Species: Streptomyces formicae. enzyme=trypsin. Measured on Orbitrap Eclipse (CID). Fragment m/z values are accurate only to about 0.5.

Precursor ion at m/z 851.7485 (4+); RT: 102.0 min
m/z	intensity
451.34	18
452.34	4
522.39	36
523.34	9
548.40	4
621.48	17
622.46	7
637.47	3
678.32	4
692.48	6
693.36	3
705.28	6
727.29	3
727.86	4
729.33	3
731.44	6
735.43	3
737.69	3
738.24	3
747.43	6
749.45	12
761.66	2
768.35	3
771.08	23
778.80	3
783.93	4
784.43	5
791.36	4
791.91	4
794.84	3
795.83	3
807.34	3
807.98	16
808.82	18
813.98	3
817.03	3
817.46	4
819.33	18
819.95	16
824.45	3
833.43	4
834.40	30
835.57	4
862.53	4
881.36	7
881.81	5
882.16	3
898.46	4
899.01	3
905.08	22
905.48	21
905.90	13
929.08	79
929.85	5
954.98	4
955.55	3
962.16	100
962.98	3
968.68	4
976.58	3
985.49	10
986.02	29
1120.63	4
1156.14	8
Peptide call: [TMTpro]-TMPDLPPQIGVLVELDK[TMTpro]ADAAVAK[TMTpro]
Probability correct: 0.90
PTMs: a TMTpro tag on the N-terminus, a TMTpro tag on K17 and a TMTpro tag on K24
Calculated mass: 3402.9618 Da
Mass error: +0.9 ppm
Backbone bonds with an ion: 6 of 23
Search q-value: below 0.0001
Source protein: Elongation factor Ts (tsf, A0A291QGI1)
Location: 159-182
Protein's organism: Streptomyces formicae
What each peak is: 451.34 y1, 452.34 y1 M+1, 522.39 y2, 523.34 y2 M+1, 621.48 y3, 622.46 y3 M+1, 692.48 y4, 693.36 y4 M+1, 731.44 b4-H2O, 749.45 b4, 834.40 a5, 862.53 b5